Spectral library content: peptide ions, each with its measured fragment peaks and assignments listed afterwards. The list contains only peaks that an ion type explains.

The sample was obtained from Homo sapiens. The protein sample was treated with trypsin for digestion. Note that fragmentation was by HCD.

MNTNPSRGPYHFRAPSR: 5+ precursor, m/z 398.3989
104.053 | 1.00 Imm-M;
110.072 | 0.25 Imm-H;
120.081 | 0.25 Imm-F;
136.075 | 0.17 Imm-Y;
175.119 | 0.13 y(1);
367.208 | 0.10 y(6) 2+;
435.738 | 0.12 y(7) 2+;
477.583 | 0.12 y(12) 3+;
509.935 | 0.91 y(13) 3+;
517.264 | 0.06 y(8) 2+;
547.949 | 0.31 y(14) 3+;
581.630 | 0.13 y(15) 3+;
594.306 | 0.14 y(10) 2+
Estimated probability: 0.99

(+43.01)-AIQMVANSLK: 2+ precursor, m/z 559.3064
101.071 | 0.24 Imm-Q;
104.053 | 0.11 Imm-M;
115.051 | 0.13 b(1);
129.102 | 0.22 y(1)-H2O;
147.113 | 0.12 y(1);
200.139 | 0.17 a(2);
201.124 | 0.06 int SL;
228.134 | 0.59 b(2);
242.150 | 0.45 int IQ;
347.229 | 0.09 y(3);
356.193 | 0.31 b(3);
436.737 | 0.28 y(8)-H2O 2+;
445.743 | 0.08 y(8) 2+;
461.273 | 0.17 y(4);
487.232 | 0.14 b(4);
532.309 | 0.54 y(5);
631.378 | 0.59 y(6);
745.390 | 0.07 y(7)-NH3;
762.418 | 1.00 y(7);
873.452 | 0.29 y(8)-NH3;
890.477 | 0.63 y(8);
1003.560 | 0.07 y(9)
Estimated probability: 0.99

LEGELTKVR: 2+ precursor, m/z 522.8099
102.055 | 0.25 Imm-E;
112.087 | 0.07 Imm-R-NH3;
175.119 | 0.78 y(1);
215.139 | 0.94 a(2);
243.134 | 0.50 b(2);
300.153 | 0.18 b(3);
329.217 | 0.08 int TKV;
401.741 | 0.15 y(7) 2+;
402.284 | 0.09 y(3);
457.256 | 0.19 y(8)-H2O 2+;
503.332 | 0.37 y(4);
616.410 | 0.32 y(5);
745.455 | 0.07 y(6);
802.475 | 1.00 y(7);
931.513 | 0.76 y(8)
Estimated probability: 0.90